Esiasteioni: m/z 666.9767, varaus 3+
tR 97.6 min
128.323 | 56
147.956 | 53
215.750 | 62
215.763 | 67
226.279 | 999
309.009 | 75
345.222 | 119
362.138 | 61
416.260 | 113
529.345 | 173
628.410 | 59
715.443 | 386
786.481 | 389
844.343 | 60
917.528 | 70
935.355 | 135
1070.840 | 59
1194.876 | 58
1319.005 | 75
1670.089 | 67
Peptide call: VM(ox)DITDEDM(ox)MASVIAGIR
Assignment confidence: 75%
Other possibilities: VM(ox)DITDEDMM(ox)ASVIAGIR, 25%
These differ only in where the modification sits.
Protein match: 60S acidic ribosomal protein P0 (CHLRE_12g520500v5, A8J5Z0); Protein positions: 211-228
Peak identities, assuming the first:
345.222 y3
362.138 b3
416.260 y4
529.345 y5
628.410 y6
715.443 y7
786.481 y8
917.528 y9
935.355 b8

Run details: The study's record names Synechocystis sp. PCC 6803 and Chlamydomonas reinhardtii. Experimental condition: extract: co-immunoprecipitation eluate, in-gel trypsin digest. Digestion enzyme: trypsin. Fragmentation mode: HCD.